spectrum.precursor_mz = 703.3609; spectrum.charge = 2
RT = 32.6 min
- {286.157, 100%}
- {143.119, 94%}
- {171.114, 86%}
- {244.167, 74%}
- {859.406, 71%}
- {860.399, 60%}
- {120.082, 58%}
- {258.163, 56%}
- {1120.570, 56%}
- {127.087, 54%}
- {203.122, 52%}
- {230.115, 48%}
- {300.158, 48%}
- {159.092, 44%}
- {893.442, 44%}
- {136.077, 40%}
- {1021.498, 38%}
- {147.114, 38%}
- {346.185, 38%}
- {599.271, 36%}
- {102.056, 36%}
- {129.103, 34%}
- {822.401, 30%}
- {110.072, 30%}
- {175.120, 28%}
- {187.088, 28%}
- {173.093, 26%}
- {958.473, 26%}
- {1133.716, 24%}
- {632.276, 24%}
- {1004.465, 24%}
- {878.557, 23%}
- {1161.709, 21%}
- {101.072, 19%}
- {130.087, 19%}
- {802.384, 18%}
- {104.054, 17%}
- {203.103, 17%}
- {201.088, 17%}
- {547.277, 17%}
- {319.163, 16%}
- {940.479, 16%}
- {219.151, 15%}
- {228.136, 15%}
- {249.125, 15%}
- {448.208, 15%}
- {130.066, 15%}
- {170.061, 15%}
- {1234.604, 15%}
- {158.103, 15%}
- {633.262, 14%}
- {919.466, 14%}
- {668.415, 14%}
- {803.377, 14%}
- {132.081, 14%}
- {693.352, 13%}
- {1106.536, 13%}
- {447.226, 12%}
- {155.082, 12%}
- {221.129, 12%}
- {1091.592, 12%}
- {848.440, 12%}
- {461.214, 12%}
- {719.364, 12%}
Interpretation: VWVQAFQVEGDK
Confidence in the match: 0.99
Modifications: none | Formula: C65H96N16O19 | Error: +2.5 ppm | Bond coverage: 8 of 11 | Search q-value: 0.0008 | From protein: Lysosome-associated membrane glycoprotein 1 (LAMP1, A0A9L0TAL9) | Protein positions: 377-388 | Observed mass: 1404.707 Da
Fragment ions: [(286.157, "b2"), (120.082, "imm. F"), (258.163, "a2"), (1120.570, "y10"), (159.092, "imm. W"), (893.442, "y8"), (1021.498, "y9"), (147.114, "y1"), (102.056, "imm. E"), (129.103, "y1-H2O"), (822.401, "y7"), (1004.465, "y9-NH3"), (101.072, "imm. Q"), (130.087, "y1-NH3"), (547.277, "y5"), (319.163, "y3"), (448.208, "y4"), (447.226, "y8(2+)")]

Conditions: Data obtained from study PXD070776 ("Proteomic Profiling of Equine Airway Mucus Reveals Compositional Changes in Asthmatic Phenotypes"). The origin of the sample is Equus caballus. Sample conditions: material: airway mucus from bronchoalveolar lavage fluid; extract: Alcian Blue precipitated mucus pellet, FASP tryptic digest. Proteolytic enzyme: trypsin. Setup: Q Exactive HF, HCD.